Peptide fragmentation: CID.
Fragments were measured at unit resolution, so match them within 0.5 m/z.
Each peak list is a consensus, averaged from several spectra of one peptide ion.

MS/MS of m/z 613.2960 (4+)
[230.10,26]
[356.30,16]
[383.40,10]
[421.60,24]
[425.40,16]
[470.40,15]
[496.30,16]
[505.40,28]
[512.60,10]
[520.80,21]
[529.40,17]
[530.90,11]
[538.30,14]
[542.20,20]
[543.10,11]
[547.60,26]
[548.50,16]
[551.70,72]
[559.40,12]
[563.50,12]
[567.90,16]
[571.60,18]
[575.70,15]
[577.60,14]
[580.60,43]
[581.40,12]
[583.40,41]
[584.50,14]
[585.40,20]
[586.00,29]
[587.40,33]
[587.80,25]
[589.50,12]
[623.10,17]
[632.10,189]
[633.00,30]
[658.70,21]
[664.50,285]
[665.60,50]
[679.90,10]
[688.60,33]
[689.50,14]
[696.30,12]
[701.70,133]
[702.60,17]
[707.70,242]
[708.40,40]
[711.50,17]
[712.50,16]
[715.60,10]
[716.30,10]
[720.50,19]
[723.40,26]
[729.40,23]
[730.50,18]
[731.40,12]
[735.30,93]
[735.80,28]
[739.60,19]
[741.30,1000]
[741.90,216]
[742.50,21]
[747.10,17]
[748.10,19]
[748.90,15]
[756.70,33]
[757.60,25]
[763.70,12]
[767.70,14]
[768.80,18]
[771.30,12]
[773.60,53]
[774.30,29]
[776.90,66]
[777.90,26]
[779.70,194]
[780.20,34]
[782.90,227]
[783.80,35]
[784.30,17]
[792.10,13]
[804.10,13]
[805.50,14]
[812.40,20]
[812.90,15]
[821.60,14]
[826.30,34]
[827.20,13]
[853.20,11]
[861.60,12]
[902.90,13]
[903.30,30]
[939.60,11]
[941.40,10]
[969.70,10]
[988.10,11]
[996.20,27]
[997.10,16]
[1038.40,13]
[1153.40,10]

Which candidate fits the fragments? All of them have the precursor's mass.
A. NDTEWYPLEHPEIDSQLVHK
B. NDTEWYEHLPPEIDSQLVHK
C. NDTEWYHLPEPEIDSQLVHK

Candidate B. The b and y ion matches total 21 for A, 25 for B and 21 for C.

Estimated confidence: 99%
Matched peaks:
ion	m/z
b2	230.10
y10^2	583.40
y11^2	632.10
y16^3	664.50
y12^2	688.60
y17-H2O^3 or y17-NH3^3	701.70
y17^3	707.70
y18-H2O^3	735.30
y18^3	741.30
y19^3	779.70
y7	826.30
y7 iso1	827.20
y15^2	903.30
y16^2	996.20